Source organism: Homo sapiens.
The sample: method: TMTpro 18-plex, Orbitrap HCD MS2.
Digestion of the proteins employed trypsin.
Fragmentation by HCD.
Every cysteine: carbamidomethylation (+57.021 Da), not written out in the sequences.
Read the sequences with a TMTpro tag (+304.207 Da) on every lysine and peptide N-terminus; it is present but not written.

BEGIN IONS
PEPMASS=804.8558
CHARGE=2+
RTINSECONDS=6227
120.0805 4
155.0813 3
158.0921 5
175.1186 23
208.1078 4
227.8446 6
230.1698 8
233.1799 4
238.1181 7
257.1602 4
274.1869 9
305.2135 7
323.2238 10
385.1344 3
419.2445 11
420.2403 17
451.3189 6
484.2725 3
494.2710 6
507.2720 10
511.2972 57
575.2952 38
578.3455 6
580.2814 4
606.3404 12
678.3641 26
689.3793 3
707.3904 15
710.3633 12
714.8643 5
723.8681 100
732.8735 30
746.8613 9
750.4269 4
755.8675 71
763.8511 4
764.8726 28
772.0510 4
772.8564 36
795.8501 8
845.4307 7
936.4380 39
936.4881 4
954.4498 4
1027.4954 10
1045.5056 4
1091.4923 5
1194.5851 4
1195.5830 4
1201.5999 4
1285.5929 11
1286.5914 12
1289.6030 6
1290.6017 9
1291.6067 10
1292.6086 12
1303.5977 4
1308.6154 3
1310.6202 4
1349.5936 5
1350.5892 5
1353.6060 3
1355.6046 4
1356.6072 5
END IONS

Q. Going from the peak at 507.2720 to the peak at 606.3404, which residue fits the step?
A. The step is 99.0684; valine (V) has residue mass 99.0684 and matches it.

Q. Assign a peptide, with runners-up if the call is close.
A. DSVTCS(ph)PGM(ox)VR
Certainty: confident

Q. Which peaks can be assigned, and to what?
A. precursor-H3PO4^2 at 755.8675 | y5-CH4SO at 511.2972 | b6-H3PO4 at 936.4380 | y5 at 575.2952 | precursor-CH4SO^2 at 772.8564 | y1 at 175.1186 | b1 at 420.2403 | b4 at 707.3904 | b3 at 606.3404 | b2 at 507.2720 | y2 at 274.1869 | precursor-H2O^2 at 795.8501 | cleaved tag at 305.2135 | a3 at 578.3455 | y1-NH3 at 158.0921 | y10-H3PO4 at 1091.4923 | y2-NH3 at 257.1602 | b4-H2O at 689.3793